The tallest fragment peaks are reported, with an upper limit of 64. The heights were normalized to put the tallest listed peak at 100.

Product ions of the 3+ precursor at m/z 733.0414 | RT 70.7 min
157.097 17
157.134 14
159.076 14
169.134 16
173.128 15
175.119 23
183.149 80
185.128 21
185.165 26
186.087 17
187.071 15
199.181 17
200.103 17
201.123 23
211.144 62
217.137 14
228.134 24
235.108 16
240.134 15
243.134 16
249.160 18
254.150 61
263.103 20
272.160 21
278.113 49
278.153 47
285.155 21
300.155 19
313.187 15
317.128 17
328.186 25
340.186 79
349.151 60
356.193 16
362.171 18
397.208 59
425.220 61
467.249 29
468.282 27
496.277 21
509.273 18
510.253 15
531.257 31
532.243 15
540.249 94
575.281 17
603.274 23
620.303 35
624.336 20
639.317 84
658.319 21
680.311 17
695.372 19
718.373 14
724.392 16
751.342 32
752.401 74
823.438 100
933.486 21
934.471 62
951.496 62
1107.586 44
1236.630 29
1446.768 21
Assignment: ASIYNAMPLEGVQALVDFMK
Confidence: 0.99
Formula: C99H157N23O29S2; Theoretical neutral mass: 2196.0959 Da; Mass error: +2.9 ppm; Intensity explained: 86%; From protein: Phosphoserine aminotransferase (serC, B6EHR4); Protein positions: 334-353; Protein's organism: Aliivibrio salmonicida; Residues the ladder does not order: A1-S2, Y4-A6, P8-L9, G11-V12, M19-K20
Ions assigned:
157.097: int(GV)
157.134: int(AL-CO)
159.076: b2
173.128: int(SI-CO)
183.149: int(PL-CO)
185.128: int(AL)
186.087: int(NA)
187.071: int(EG)
200.103: int(QA)
201.123: int(SI)
211.144: int(PL)
228.134: int(VQ)
235.108: int(DF-CO)
243.134: int(LE)
254.150: b3-H2O
263.103: int(DF)
272.160: b3
278.113: int(YN)
278.153: y2
285.155: int(GVQ)
300.155: int(LEG)
313.187: int(QAL)
317.128: int(NAM)
328.186: int(LVD)
340.186: int(PLE)
349.151: int(YNA)
356.193: int(GVQA)
362.171: int(VDF)
397.208: int(PLEG)
425.220: y3
467.249: y8-H2O(2+)
496.277: int(PLEGV)
531.257: b5-H2O
532.243: b5-NH3
540.249: y4
603.274: b6-NH3
620.303: b6
624.336: int(PLEGVQ)
639.317: y5
751.342: b7
752.401: y6
823.438: y7
933.486: y8-H2O
934.471: y8-NH3
951.496: y8
1107.586: y10
1236.630: y11
1446.768: y13

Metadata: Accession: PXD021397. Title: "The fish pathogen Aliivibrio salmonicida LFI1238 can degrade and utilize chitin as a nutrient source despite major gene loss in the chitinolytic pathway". Organism(s): Aliivibrio salmonicida LFI1238. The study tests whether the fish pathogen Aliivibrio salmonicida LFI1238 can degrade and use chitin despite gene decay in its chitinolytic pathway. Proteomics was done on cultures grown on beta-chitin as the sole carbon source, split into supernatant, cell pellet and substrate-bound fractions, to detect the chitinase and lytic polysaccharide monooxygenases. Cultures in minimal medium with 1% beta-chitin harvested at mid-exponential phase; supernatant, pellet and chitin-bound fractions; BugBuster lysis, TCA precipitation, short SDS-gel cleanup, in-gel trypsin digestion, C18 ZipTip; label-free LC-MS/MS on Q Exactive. Recorded for this sample: strain: LFI1238; medium: minimal medium with 1% beta-chitin as sole carbon source; time: mid-exponential phase. Digest: trypsin. Tandem mass spectra were obtained on Q Exactive by means of HCD fragmentation.